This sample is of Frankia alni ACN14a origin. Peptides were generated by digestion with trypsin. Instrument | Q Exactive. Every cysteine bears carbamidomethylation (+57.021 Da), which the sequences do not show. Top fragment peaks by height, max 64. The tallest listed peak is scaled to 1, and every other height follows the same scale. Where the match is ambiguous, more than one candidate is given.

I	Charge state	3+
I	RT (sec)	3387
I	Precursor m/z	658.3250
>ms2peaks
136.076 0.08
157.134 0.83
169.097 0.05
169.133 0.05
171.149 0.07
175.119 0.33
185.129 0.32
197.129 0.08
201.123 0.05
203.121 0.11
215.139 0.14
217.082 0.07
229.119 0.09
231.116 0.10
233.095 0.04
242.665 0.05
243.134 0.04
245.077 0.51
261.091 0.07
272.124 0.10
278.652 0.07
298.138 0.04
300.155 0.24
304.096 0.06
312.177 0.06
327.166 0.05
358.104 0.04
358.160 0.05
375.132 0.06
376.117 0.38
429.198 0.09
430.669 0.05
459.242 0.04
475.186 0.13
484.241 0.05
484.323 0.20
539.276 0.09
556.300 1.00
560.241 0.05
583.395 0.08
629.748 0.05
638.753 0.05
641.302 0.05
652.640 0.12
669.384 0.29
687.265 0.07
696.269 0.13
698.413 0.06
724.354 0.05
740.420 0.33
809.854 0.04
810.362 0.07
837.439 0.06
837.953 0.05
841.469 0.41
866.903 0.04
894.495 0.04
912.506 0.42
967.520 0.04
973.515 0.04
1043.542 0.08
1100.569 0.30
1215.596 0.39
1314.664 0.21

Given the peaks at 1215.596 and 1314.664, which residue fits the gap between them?
Difference 99.068, in line with valine (V) (residue mass 99.068).

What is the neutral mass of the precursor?
Using (m/z − 1.00728) × 3, the mass is 1971.953 Da.

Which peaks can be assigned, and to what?
y1+ +R = 175.119 | y2+ +H = 312.177 | y3+ +F = 459.242 | y4+ +P = 556.300 | y4++ = 278.652 | y5+ +L = 669.384 | y6+ +A = 740.420 | y7+ +T = 841.469 | y8+ +A = 912.506 | y9+ +M = 1043.542 | y10+ +G = 1100.569 | y11+ +D = 1215.596 | y12+ +V = 1314.664 | b2+ +AL = 185.129 | b3+ +D = 300.155 | b4+ +E = 429.198 | b5+ +M = 560.241 | y4-NH3+ = 539.276 | y8-H2O+ = 894.495 | b6-H2O+ = 641.302 | a2+ = 157.134 | internal LD-CO = 201.123 | internal MV-CO = 203.121 | internal DE-CO = 217.082 | internal LD = 229.119 | internal MV = 231.116 | internal EM-CO = 233.095 | internal DE = 245.077 | internal EM = 261.091 | internal VDG = 272.124 | internal DGM = 304.096 | internal LDE = 358.160 | internal DGMA = 375.132 | internal DEM = 376.117 | internal DEMV = 475.186

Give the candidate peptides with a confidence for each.
ALDEMVVDGMATALPFHR
How sure: confident

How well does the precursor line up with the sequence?
We calculate m/z 658.3255, so the error is -0.8 ppm.

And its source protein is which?
biotin carboxylase (accC, Q0RRE8), residues 403 to 420.

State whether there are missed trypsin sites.
No missed sites.

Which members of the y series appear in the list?
y1, y2, y3, y4, y5, y6, y7, y8, y9, y10, y11 and y12.